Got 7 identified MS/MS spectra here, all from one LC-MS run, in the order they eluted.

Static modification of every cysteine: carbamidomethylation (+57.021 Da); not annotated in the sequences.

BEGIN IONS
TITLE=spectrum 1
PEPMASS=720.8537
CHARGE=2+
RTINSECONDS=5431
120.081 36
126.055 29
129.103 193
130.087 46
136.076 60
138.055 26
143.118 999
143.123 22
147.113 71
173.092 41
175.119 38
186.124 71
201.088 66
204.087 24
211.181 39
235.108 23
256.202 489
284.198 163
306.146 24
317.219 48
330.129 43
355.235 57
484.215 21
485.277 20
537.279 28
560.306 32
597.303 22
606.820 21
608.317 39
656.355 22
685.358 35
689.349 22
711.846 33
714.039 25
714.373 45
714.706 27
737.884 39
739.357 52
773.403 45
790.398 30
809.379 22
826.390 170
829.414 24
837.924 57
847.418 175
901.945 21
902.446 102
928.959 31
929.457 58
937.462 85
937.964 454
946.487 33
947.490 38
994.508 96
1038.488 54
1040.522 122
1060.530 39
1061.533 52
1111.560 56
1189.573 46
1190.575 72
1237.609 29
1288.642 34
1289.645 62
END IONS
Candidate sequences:
1. AGGGSATLSMAYAGAR (probable)
Identified fragments:
- 136.076: immonium Y
- 175.119: y1
- 484.215: b7-H2O
- 537.279: y5
- 597.303: b8-H2O
- 608.317: y6
- 711.846: p-H2O++
- 739.357: y7
- 826.390: y8
- 1040.522: y10
- 1111.560: y11
- 1237.609: y13-H2O

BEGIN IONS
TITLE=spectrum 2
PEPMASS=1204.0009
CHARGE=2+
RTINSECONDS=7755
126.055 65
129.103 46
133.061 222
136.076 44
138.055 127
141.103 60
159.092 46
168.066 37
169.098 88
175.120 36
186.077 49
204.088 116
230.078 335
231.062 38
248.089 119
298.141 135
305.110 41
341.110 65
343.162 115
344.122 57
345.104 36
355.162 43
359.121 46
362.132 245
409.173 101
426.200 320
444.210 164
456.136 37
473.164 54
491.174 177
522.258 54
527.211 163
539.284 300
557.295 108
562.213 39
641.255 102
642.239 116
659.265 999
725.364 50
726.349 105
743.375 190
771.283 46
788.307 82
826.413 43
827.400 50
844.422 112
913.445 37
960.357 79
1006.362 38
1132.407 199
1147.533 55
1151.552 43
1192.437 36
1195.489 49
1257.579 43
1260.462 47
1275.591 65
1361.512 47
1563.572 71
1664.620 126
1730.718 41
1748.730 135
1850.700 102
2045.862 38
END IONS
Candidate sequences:
1. DNLTLWTSDTQGDGDEPAEGGDN (secure)
Identified fragments:
- 133.061: y1
- 141.103: int. PA-CO
- 159.092: immonium W
- 169.098: int. PA
- 230.078: b2
- 231.062: y2-NH3
- 248.089: y2
- 298.141: int. EPA
- 305.110: y3
- 343.162: b3
- 344.122: y4-H2O
- 345.104: y4-NH3
- 355.162: int. PAEG
- 359.121: int. EGGD
- 362.132: y4
- 426.200: b4-H2O
- 444.210: b4
- 473.164: y5-H2O
- 491.174: y5
- 527.211: int. PAEGGD
- 539.284: b5-H2O
- 557.295: b5
- 562.213: y6
- 641.255: y7-H2O
- 642.239: y7-NH3
- 659.265: y7
- 725.364: b6-H2O
- 726.349: b6-NH3
- 743.375: b6
- 771.283: y8-NH3
- 788.307: y8
- 826.413: b7-H2O
- 827.400: b7-NH3
- 844.422: b7
- 913.445: b8-H2O
- 960.357: y10
- 1132.407: y12
- 1147.533: b10
- 1195.489: p-NH3++
- 1257.579: b11-H2O
- 1260.462: y13
- 1275.591: b11
- 1361.512: y14
- 1563.572: y16
- 1664.620: y17
- 1730.718: b16-H2O
- 1748.730: b16
- 1850.700: y18
- 2045.862: b19

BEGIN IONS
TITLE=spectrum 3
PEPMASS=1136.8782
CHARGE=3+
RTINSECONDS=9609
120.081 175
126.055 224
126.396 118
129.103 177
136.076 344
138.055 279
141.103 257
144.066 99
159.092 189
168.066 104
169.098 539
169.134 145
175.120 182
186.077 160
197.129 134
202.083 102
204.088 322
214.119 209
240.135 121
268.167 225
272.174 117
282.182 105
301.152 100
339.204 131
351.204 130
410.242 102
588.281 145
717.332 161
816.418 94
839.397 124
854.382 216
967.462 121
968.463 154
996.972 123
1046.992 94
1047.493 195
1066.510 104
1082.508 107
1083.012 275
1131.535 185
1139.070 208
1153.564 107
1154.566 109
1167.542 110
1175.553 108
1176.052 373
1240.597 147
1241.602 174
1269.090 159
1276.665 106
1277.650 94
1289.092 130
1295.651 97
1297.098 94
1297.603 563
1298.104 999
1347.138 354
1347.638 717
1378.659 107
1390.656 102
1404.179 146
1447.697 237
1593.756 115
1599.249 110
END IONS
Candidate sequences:
1. VNSSESIVGWWATGNEVTNHSSVIHEYYSR (probable)
Identified fragments:
- 136.076: immonium Y
- 159.092: immonium W
- 175.120: y1
- 214.119: b2
- 301.152: b3
- 588.281: y4
- 816.418: b8
- 854.382: y6
- 967.462: y7
- 1046.992: y18++
- 1047.493: y18++ 13C
- 1082.508: y19++
- 1153.564: y9
- 1154.566: y9 13C
- 1175.553: y20++
- 1240.597: y10
- 1241.602: y10 13C
- 1297.098: y22++

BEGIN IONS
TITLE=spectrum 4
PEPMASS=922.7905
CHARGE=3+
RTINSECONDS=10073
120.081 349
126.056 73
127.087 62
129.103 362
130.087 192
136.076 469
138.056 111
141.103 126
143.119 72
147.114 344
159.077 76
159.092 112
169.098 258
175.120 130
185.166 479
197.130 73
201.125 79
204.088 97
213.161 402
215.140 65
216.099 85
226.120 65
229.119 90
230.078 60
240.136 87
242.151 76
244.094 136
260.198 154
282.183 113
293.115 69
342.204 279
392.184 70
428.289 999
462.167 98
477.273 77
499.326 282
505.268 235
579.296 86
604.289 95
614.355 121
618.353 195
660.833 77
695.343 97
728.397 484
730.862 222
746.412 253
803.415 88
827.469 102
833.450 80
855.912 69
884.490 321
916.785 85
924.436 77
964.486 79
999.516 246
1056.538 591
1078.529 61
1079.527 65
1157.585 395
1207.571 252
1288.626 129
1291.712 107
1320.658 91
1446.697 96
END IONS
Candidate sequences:
1. IVEYLQSMNEISAMTGDGVNDAPALK (secure)
Identified fragments:
- 129.103: y1-H2O
- 130.087: y1-NH3
- 136.076: immonium Y
- 141.103: int. AP-CO
- 147.114: y1
- 159.077: int. SA
- 169.098: int. AP
- 185.166: a2
- 201.125: int. IS
- 213.161: b2
- 216.099: int. QS
- 229.119: int. VE
- 230.078: int. ND
- 240.136: int. APA
- 242.151: int. LQ
- 244.094: int. NE
- 260.198: y2
- 282.183: int. PAL
- 293.115: int. EY
- 342.204: b3
- 392.184: int. VEY
- 428.289: y4
- 462.167: int. SMNE
- 477.273: a4
- 499.326: y5
- 505.268: b4
- 579.296: y12++
- 614.355: y6
- 618.353: b5
- 728.397: y7
- 746.412: b6
- 827.469: y8
- 833.450: b7
- 884.490: y9
- 916.785: p-H2O+++
- 964.486: b8
- 999.516: y10
- 1056.538: y11
- 1078.529: b9
- 1079.527: b9 13C
- 1157.585: y12
- 1207.571: b10
- 1288.626: y13
- 1320.658: b11
- 1446.697: y15

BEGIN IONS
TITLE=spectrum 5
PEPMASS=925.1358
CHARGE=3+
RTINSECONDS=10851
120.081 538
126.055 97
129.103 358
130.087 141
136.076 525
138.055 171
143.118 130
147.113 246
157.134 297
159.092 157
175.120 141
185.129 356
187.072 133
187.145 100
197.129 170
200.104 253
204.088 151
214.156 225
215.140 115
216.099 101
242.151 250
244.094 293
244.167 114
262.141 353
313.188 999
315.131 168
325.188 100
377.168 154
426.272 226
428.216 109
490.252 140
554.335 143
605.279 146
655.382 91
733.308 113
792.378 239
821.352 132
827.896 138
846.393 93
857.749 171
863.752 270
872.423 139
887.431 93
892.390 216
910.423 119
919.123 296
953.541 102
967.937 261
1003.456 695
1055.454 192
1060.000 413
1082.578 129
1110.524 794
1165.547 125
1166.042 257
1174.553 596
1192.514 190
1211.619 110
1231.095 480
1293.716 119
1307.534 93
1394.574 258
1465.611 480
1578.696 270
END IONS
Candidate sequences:
1. IAQLQTLADQLIASDHYATDDIDDK (secure)
Identified fragments:
- 129.103: y1-H2O
- 130.087: y1-NH3
- 136.076: immonium Y
- 147.113: y1
- 157.134: a2
- 185.129: b2
- 187.072: int. AD
- 187.145: int. TL-CO
- 197.129: int. TL-H2O
- 200.104: int. AQ
- 214.156: int. QL-CO
- 215.140: int. TL
- 216.099: int. DQ-CO
- 242.151: int. QL
- 244.094: int. DQ
- 262.141: y2
- 313.188: b3
- 315.131: int. ADQ
- 377.168: y3
- 426.272: b4
- 428.216: int. LADQ
- 490.252: y4
- 554.335: b5
- 605.279: y5
- 655.382: b6
- 733.308: y13++
- 821.352: y7
- 846.393: y15++
- 863.752: y23+++
- 887.431: y24+++
- 892.390: y8
- 910.423: y16++
- 919.123: p-H2O+++
- 967.937: y17++
- 1003.456: y18++
- 1055.454: y9
- 1060.000: y19++
- 1082.578: b10
- 1110.524: y20++
- 1165.547: y21-H2O++
- 1166.042: y21-NH3++
- 1174.553: y21++
- 1192.514: y10
- 1231.095: y22++
- 1307.534: y11
- 1394.574: y12
- 1465.611: y13
- 1578.696: y14

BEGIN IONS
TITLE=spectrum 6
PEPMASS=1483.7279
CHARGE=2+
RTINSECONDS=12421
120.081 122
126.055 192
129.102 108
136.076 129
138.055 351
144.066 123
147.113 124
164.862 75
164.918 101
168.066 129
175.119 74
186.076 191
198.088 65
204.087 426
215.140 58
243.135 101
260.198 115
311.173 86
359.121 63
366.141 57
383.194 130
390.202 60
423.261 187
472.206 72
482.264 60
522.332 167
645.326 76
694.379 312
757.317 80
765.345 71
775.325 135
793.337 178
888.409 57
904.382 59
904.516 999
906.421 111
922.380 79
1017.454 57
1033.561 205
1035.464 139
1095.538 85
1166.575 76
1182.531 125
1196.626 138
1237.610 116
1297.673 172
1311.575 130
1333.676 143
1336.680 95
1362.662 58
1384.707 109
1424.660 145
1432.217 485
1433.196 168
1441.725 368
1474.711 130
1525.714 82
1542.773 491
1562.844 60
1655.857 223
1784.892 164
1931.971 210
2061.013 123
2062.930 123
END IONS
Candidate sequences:
1. IEGGDSSFLEFEITGSTYEPIGDVYLK (secure)
Identified fragments:
- 120.081: immonium F
- 129.102: y1-H2O
- 136.076: immonium Y
- 147.113: y1
- 215.140: a2
- 243.135: b2
- 260.198: y2
- 359.121: int. EGGD
- 383.194: int. PIGD
- 390.202: int. FLE
- 423.261: y3
- 472.206: b5
- 482.264: int. PIGDV
- 522.332: y4
- 645.326: int. PIGDVY
- 694.379: y6
- 765.345: a8
- 775.325: b8-H2O
- 793.337: b8
- 888.409: b9-H2O
- 904.516: y8
- 906.421: b9
- 1017.454: b10-H2O
- 1033.561: y9
- 1035.464: b10
- 1182.531: b11
- 1196.626: y10
- 1297.673: y11
- 1311.575: b12
- 1362.662: y25++
- 1384.707: y12
- 1424.660: b13
- 1441.725: y13
- 1474.711: p-H2O++
- 1525.714: b14
- 1542.773: y14
- 1655.857: y15
- 1784.892: y16
- 1931.971: y17
- 2061.013: y18
- 2062.930: b19

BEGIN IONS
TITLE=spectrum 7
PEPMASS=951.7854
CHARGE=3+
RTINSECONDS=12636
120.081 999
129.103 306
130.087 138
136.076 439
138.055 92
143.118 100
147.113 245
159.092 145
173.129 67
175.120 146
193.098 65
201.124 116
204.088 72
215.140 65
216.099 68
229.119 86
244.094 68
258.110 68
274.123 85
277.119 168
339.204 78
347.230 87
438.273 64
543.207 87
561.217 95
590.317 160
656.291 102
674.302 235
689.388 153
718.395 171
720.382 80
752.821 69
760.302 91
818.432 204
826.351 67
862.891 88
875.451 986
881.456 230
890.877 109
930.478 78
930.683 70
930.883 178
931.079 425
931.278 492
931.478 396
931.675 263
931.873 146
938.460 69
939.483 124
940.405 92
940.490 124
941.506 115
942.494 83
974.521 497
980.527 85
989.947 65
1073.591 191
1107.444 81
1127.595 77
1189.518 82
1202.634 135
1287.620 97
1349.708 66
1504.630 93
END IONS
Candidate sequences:
1. ETNTDITEDGIEDAFEVVGEVNETVK (secure)
Identified fragments:
- 120.081: immonium F
- 129.103: y1-H2O
- 130.087: y1-NH3
- 147.113: y1
- 173.129: int. TV-CO
- 201.124: int. TV
- 215.140: int. IT
- 216.099: int. TN
- 229.119: int. DI
- 244.094: int. NE
- 277.119: int. FE
- 347.230: y3
- 543.207: b5-H2O
- 561.217: b5
- 590.317: y5
- 656.291: b6-H2O
- 674.302: b6
- 689.388: y6
- 818.432: y7
- 875.451: y8
- 974.521: y9
- 1073.591: y10
- 1189.518: b11
- 1202.634: y11
- 1349.708: y12
- 1504.630: b14

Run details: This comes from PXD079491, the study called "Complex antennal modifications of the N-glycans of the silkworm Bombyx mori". organism=Bombyx mori. The study characterises the N-glycome and N-glycoproteome of the silkworm Bombyx mori larvae and pupae, including virus-susceptible and virus-resistant strains, and finds glucuronylated and phosphorylcholine-modified glycans. The deposited run is a HILIC-enriched tryptic glycopeptide sample used to identify which proteins carry these glycans. Silkworm proteins, HILIC-enriched and trypsin-digested in solution (or gel bands in-gel digested), run on an Ultimate 3000 nano-HPLC with PepMap precolumn and a Q Exactive HF by LC-MS/MS. Digestion: trypsin. Fragment spectra were generated by HCD and measured on Q Exactive HF.